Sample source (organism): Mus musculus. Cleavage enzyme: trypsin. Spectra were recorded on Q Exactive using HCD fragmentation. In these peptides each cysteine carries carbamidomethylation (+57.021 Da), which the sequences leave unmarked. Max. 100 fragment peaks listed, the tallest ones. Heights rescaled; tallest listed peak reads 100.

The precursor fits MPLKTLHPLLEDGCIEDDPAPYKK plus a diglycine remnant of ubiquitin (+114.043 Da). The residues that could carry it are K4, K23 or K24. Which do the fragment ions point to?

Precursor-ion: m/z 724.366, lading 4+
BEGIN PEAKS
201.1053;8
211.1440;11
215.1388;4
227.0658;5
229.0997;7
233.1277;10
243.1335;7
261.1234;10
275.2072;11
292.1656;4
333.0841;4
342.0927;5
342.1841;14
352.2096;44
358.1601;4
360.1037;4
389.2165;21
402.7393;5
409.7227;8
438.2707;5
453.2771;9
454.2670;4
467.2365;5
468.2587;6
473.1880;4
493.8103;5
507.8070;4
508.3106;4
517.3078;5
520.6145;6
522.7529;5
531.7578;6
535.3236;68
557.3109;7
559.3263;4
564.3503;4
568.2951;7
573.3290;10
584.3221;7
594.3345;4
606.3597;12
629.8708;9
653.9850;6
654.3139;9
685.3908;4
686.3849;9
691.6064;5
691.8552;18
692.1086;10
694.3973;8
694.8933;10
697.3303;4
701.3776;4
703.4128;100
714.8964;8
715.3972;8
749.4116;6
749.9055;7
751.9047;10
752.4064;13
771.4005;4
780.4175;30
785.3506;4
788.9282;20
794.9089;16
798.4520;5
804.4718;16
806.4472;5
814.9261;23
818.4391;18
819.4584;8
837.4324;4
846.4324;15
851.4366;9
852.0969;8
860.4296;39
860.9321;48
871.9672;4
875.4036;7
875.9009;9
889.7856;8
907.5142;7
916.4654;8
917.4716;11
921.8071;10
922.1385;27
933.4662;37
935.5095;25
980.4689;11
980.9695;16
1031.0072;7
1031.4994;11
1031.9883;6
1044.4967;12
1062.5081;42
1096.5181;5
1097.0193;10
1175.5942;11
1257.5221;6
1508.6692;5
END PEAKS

When tested against y6(2+) at 352.2096, y4 at 535.3236 and y6 at 703.4128, the placement at K4 holds and the placement at K23 does not. The ion evidence from y6(2+) at 352.2096, y4 at 535.3236 and y6 at 703.4128 matches a modified K4 and not a modification on K24. The location is K4: MPLK[GG]TLHPLLEDGCIEDDPAPYKK.

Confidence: 0.99
Marked peaks: 275.2072 = y2 | 438.2707 = y3 | 535.3236 = y4 | 606.3597 = y5 | 703.4128 = y6 | 352.2096 = y6(2+) | 818.4391 = y7 | 409.7227 = y7(2+) | 933.4662 = y8 | 467.2365 = y8(2+) | 1062.5081 = y9 | 531.7578 = y9(2+) | 1175.5942 = y10 | 875.4036 = y15(2+) | 980.4689 = y17(2+) | 653.9850 = y17(3+) | 921.8071 = y23(3+) | 691.6064 = y23(4+) | 229.0997 = b2 | 342.1841 = b3 | 584.3221 = b4 | 798.4520 = b6 | 935.5095 = b7 | 468.2587 = b7(2+) | 573.3290 = b9(2+) | 629.8708 = b10(2+) | 694.3973 = b11(2+) | 751.9047 = b12(2+) | 780.4175 = b13(2+) | 520.6145 = b13(3+) | 860.4296 = b14(2+) | 1096.5181 = b18(2+) | 686.3849 = y6-NH3 | 1044.4967 = y9-H2O | 522.7529 = y9-H2O(2+) | 1097.0193 = y19-NH3(2+) | 685.3908 = b11-H2O(2+) | 201.1053 = a2 | 907.5142 = a7 | 211.1440 = internal-PL | 215.1388 = internal-TL | 233.1277 = internal-PY-CO | 243.1335 = internal-LE | 261.1234 = internal-PY | 292.1656 = internal-YK | 333.0841 = internal-DGC | 342.0927 = internal-EDD-H2O | 358.1601 = internal-LED | 360.1037 = internal-EDD | 389.2165 = internal-PYK | 473.1880 = internal-IEDD | 557.3109 = internal-PAPYK | 568.2951 = internal-PLLED | 594.3345 = internal-K[GG]TLH | 804.4718 = internal-PLK[GG]TLH | 654.3139 = y17(3+) 13C | 694.8933 = b11(2+) 13C | 752.4064 = b12(2+) 13C | 860.9321 = b14(2+) 13C | 875.9009 = y15(2+) 13C | 922.1385 = y23(3+) 13C | 980.9695 = y17(2+) 13C